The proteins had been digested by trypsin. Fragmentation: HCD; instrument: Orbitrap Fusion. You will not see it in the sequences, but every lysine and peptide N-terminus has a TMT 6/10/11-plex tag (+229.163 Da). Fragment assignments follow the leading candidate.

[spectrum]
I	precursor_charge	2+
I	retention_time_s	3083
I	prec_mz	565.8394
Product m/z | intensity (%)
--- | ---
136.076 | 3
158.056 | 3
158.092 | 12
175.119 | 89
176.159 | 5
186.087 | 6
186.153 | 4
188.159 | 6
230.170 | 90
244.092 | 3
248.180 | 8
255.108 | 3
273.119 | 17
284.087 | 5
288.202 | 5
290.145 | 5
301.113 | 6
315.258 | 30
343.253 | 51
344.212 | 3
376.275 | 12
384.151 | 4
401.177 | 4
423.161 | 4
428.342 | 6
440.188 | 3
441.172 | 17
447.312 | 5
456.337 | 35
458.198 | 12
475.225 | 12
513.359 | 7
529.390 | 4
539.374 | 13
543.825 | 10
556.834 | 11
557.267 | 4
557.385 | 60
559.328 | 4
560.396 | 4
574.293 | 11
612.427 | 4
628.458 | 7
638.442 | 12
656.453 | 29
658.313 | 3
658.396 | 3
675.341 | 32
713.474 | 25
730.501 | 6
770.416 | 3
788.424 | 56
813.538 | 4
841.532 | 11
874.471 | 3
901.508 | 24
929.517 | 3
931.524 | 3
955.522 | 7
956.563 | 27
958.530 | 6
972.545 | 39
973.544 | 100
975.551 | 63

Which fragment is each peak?
175.119 y1, 290.145 y2, 475.225 y4, 574.293 y5, 675.341 y6, 788.424 y7, 343.253 b1, 456.337 b2, 557.385 b3, 656.453 b4, 713.474 b5, 841.532 b6, 956.563 b7, 158.092 y1-NH3, 273.119 y2-NH3, 401.177 y3-NH3, 458.198 y4-NH3, 557.267 y5-NH3, 658.313 y6-NH3, 770.416 y7-H2O, 539.374 b3-H2O, 638.442 b4-H2O, 315.258 a1, 428.342 a2, 529.390 a3, 628.458 a4, 813.538 a6, 556.834 p-H2O(2+), 186.087 internal-GQ, 244.092 internal-QD, 301.113 internal-GQD, 230.170 cleaved tag

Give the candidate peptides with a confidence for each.
LLTVGQDR - 99%

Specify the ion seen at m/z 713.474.
The peak at m/z 713.474 comes from b5, that is, the first 5 residues (LLTVG), charge 1+.

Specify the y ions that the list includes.
y1, y2, y4, y5, y6 and y7.